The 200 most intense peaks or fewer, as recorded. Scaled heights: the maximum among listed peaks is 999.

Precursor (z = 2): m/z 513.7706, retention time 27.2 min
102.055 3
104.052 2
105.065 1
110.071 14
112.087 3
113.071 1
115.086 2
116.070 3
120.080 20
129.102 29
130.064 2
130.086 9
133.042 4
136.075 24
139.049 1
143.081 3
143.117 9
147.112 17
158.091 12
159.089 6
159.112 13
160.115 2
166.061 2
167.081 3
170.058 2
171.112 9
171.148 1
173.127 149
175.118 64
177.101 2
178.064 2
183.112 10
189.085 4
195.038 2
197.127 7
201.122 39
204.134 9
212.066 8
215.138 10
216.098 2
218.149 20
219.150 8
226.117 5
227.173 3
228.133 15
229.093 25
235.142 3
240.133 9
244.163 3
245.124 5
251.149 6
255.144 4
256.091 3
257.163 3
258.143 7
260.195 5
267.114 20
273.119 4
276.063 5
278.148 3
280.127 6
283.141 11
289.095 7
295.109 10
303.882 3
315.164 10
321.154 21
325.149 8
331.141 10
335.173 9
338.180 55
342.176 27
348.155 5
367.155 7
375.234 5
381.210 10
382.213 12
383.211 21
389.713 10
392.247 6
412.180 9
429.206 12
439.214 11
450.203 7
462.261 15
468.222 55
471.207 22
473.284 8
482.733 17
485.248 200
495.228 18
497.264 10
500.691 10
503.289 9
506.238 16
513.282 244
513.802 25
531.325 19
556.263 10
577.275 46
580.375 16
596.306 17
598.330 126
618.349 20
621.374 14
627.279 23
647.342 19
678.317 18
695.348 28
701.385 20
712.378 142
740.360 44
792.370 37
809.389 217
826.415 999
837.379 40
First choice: SINNIFYR
Confidence: confident
Modifications: none
Calculated monoisotopic mass: 1025.5294 Da
Precursor error: -2.7 ppm
Explained intensity: 65%
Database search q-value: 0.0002
Protein: Serine/threonine protein phosphatase 2A regulatory subunit (PPAR00522_LOCUS14656, A0A7S0VDR4)
Order not fixed by the main ion series: S1-I2
Annotation: [(826.415, "y6"), (809.389, "y6-NH3"), (485.248, "y3"), (173.127, "a2"), (712.378, "y5"), (598.330, "y4"), (175.118, "y1"), (338.180, "y2"), (468.222, "y3-NH3"), (201.122, "b2"), (695.348, "y5-NH3"), (342.176, "internal INN"), (229.093, "internal NN"), (136.075, "immonium Y"), (321.154, "y2-NH3"), (120.080, "immonium F"), (228.133, "internal IN"), (429.206, "b4"), (158.091, "y1-NH3"), (183.112, "b2-H2O"), (315.164, "b3"), (412.180, "b4-NH3"), (112.087, "immonium R-NH3")]

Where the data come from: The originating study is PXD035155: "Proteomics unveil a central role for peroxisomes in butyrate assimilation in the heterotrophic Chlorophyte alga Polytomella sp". The biological source of the sample is Polytomella sp. SAG 198.80. Recorded for this sample: strain: SAG 198.80; material: cells; medium: HAP medium with acetate (1 gC/L); time: exponential growth phase. The proteins underwent trypsin digestion. Instrument: Q Exactive HF.